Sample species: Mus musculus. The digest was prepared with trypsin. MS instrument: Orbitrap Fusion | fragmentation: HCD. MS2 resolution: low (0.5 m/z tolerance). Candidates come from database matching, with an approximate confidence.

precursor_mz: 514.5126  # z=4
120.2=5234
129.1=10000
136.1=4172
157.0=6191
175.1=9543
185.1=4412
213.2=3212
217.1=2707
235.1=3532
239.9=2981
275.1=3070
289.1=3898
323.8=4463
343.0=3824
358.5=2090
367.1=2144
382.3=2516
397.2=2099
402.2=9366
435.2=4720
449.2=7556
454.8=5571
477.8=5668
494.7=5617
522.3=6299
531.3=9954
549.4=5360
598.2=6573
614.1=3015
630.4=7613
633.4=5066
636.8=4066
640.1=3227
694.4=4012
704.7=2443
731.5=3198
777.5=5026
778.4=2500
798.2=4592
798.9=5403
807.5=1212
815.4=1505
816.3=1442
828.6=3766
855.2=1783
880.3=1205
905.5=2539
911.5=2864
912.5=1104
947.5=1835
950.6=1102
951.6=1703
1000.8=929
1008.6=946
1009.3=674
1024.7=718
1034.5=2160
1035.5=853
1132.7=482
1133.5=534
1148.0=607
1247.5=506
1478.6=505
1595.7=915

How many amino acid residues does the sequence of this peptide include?
It has 16 residues.

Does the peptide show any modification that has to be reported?
No.

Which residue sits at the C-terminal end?
Arginine (R).

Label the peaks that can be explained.
y1 +R (175.1) | y3 +NI (402.2) | y4 +E (531.3) | y5 +V (630.4) | y6 +F (777.5) | y7 +K (905.5) | y8 +E (1034.5) | y13++ (828.6) | y15+++ +DH (636.8) | b7++ (454.8) | b10++ +LEK (640.1) | b9-H2O (1132.7) | b9-NH3 (1133.5) | a2 (235.1) | a7 (880.3) | b11-H2O++ or b11-NH3++ (704.7) | immonium F (120.2) | y6 iso1 (778.4) | y8 iso1 (1035.5)

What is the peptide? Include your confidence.
FDHLEEHLEKFVENIR (prob. 0.99)

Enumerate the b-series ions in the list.
b7 and b10.

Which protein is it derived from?
Mediator of RNA polymerase II transcription subunit 10 (Med10, Q9CXU0), residues 5 to 20.